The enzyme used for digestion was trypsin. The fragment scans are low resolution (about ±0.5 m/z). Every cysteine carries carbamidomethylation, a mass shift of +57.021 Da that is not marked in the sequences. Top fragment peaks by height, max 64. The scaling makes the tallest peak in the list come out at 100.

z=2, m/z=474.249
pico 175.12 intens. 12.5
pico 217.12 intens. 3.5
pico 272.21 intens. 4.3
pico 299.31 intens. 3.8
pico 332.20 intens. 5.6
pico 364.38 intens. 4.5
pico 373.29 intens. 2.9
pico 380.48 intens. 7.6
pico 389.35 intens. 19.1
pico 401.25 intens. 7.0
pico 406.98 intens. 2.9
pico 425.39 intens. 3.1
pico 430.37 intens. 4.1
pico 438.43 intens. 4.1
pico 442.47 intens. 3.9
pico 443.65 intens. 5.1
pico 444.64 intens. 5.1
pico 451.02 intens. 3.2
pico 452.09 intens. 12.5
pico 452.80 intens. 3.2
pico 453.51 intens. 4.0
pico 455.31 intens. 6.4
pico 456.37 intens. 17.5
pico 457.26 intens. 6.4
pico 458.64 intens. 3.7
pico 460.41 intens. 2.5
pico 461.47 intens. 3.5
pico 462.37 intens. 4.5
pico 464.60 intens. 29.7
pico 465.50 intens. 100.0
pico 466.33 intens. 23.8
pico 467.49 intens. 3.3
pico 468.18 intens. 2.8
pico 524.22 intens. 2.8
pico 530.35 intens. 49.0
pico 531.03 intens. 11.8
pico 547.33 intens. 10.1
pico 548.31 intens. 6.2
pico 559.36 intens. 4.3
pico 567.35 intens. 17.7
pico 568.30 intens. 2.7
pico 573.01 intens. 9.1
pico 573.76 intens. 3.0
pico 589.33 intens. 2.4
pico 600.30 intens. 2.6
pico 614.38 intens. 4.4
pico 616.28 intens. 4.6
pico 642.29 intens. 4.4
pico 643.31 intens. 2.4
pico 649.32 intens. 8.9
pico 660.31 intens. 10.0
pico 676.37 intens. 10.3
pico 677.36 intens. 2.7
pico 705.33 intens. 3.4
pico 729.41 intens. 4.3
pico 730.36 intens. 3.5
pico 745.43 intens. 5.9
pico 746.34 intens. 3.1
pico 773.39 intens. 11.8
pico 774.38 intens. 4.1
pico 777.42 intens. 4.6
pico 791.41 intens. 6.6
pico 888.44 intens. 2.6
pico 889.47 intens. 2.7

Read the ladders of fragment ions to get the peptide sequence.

With m/z 474.249 and charge 2+, the precursor has a neutral mass of 946.483 Da.

The y ions, taken from the C-terminus, build up from water plus a proton (19.018):
y1 175.12: +156.10 = R
y3 389.35: +214.23 = possibly D + V, or L/I + T
y5 547.33: +157.98 = possibly A + S, or G + T
y6 676.37: +129.04 = E
y7 791.41: +115.04 = D
Last y -> MH+ (whole peptide): 156.08 = R

b-ion ladder, read starting at the N-terminus, from a single proton (1.007):
b2 272.21: +271.20 = possibly D + R
b3 401.25: +129.04 = E
b5 559.36: +158.11 = possibly A + S, or G + T
b6 660.31: +100.95 = T
b7 773.39: +113.08 = L/I
MH+ minus water minus the last b ion: 156.09 = R

The steps fix RDE<gap 158.11>TLR, where a mass stands for residues that they leave open. I and L are not distinguished.

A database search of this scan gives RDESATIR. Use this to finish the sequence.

SA weighs 158.069, for the gap of 158.11.
The whole peptide comes to 946.483 Da, against 946.483 measured.

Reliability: 99%
Peak annotations: 175.12 is y1, 272.21 is b2, 373.29 is a3, 389.35 is y3, 401.25 is b3, 465.50 is p-H2O++, 530.35 is y5-NH3, 547.33 is y5, 559.36 is b5, 642.29 is b6-H2O, 660.31 is b6, 676.37 is y6, 677.36 is y6 13C, 745.43 is a7, 773.39 is b7, 791.41 is y7